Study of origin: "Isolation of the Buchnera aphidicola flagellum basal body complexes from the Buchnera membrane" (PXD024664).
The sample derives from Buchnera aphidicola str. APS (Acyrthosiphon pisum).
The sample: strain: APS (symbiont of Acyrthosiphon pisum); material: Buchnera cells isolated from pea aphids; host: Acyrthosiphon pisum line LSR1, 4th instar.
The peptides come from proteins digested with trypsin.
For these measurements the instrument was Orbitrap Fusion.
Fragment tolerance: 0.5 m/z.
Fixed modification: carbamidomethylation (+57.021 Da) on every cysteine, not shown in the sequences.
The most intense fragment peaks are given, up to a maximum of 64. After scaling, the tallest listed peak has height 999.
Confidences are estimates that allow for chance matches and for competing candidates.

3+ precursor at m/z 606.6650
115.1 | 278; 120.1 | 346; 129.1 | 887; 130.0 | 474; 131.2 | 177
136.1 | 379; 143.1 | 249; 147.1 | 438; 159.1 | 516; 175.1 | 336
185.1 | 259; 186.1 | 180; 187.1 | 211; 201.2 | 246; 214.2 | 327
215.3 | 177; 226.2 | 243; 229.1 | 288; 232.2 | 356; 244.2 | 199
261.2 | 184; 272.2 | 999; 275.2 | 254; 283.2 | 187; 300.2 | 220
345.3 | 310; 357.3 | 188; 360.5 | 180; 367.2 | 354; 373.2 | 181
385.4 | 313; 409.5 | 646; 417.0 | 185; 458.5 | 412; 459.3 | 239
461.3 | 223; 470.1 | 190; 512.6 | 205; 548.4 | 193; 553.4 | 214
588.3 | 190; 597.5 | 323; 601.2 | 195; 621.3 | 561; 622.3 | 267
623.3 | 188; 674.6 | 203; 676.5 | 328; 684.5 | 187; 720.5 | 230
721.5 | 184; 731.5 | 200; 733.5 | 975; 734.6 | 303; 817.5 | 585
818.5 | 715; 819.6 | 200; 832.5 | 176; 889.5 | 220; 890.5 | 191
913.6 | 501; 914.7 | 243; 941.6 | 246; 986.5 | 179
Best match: IDKITLNMGVGGAASDKK - very high
Formula: C77H136N22O26S
Explained intensity: 29%
Bond coverage: 10 of 17
From protein: Large ribosomal subunit protein uL5 (rplE, P57579)
Position in protein: 31-48
Neutral mass: 1816.973 Da
Stretches of unproven order: I1-D2, I4-L6, N7-M8, G12-A13, A14-D16
Ion assignments: {"y8": 733.5, "y1-H2O": 129.1, "y1": 147.1, "y8++": 367.2, "y7": 676.5, "y8 M+1": 734.6, "b2": 229.1, "y2": 275.2, "a2": 201.2, "y10": 889.5, "b5-H2O": 553.4, "y15++": 731.5, "y5": 548.4, "b3": 357.3, "b6": 684.5, "y9++": 417.0, "b9": 986.5, "y9": 832.5}